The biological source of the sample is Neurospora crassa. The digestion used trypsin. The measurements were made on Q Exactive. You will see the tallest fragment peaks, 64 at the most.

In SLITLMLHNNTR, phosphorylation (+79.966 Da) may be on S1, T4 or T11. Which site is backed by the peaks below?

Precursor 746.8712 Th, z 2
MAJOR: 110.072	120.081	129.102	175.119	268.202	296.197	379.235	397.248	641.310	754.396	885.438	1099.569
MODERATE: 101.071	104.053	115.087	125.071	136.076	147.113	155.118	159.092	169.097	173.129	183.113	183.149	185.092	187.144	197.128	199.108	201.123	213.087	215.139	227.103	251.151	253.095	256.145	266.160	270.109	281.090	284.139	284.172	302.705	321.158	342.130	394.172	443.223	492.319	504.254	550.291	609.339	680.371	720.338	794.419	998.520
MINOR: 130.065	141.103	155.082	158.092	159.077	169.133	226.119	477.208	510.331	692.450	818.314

The modified residue is S1: S(ph)LITLMLHNNTR. The site that agrees with b2 at 281.090, b3 at 394.172 and y9 at 1099.569 is S1 and not T4. A modification at S1 accounts for y5 at 641.310, y7 at 885.438 and y9 at 1099.569, whereas one at T11 does not.

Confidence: near certain
Interpreted peaks:
imm M 104.053
imm H 110.072
y1-NH3 158.092
y1 175.119
b2-H3PO4 183.113
int(IT-CO) 187.144
int(IT-H2O) 197.128
int(IT) 215.139
int(LH) 251.151
a2 253.095
b2 281.090
b3-H3PO4 296.197
b3 394.172
b4-H3PO4 397.248
y7++ 443.223
b4-H2O 477.208
y4 504.254
b5-H3PO4 510.331
y9++ 550.291
y5 641.310
y6 754.396
y7 885.438
y8 998.520
y9 1099.569